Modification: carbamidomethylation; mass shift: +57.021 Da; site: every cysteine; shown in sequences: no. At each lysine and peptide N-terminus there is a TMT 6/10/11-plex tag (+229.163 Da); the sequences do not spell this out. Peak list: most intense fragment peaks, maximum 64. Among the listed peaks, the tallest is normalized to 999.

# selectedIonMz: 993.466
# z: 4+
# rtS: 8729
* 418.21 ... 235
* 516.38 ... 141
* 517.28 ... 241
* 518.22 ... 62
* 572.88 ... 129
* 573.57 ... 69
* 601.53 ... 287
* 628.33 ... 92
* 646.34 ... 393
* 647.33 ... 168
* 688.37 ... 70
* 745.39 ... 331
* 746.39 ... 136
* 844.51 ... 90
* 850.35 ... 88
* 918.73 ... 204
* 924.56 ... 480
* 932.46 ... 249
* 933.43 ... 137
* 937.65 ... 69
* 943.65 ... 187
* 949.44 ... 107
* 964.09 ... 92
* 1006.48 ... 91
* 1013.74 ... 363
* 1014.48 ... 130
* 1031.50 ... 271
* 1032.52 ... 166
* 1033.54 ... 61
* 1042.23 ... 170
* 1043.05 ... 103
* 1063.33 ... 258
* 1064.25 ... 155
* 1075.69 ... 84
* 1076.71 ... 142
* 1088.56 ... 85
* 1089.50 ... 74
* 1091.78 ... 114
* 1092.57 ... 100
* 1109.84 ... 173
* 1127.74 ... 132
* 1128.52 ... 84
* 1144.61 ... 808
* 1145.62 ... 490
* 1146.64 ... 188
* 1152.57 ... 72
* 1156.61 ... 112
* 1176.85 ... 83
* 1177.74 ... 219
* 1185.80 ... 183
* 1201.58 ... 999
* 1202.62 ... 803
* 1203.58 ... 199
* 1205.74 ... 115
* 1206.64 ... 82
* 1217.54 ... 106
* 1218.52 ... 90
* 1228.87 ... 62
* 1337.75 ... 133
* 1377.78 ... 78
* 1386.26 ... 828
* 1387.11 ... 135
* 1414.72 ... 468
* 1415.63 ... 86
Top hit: EESLEDVLGPPPDNDDVVNDFDIEDEVVEVENR (confidence 90%)
Modified residues: only the fixed ones; Cleavages seen: 13 of 32; Source protein: Ubiquitin-like domain-containing CTD phosphatase 1 (UBLCP1, Q8WVY7); Location: 79-111; Stretches of unproven order: E1-L4, E5-D6, P10-V18, N19-I23, D25-E26, E31-R33
Assigned peaks:
mz,ion
418.21,y3
517.28,y4
646.34,y5
745.39,y6
844.51,y7
1088.56,y9
1217.54,y10
688.37,b4
932.46,b6
1031.50,b7
1144.61,b8
1201.58,b9
1075.69,b18++
628.33,y5-H2O
518.22,y4 M+1
647.33,y5 M+1
746.39,y6 M+1
933.43,b6 M+1
1032.52,b7 M+1
1089.50,y9 M+1
1145.62,b8 M+1
1202.62,b9 M+1
1218.52,y10 M+1

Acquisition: Species of origin: Homo sapiens. The proteins underwent trypsin digestion. The instrument in this experiment was Orbitrap Fusion Lumos; ions were fragmented by CID. Fragment tolerance: 0.5 m/z.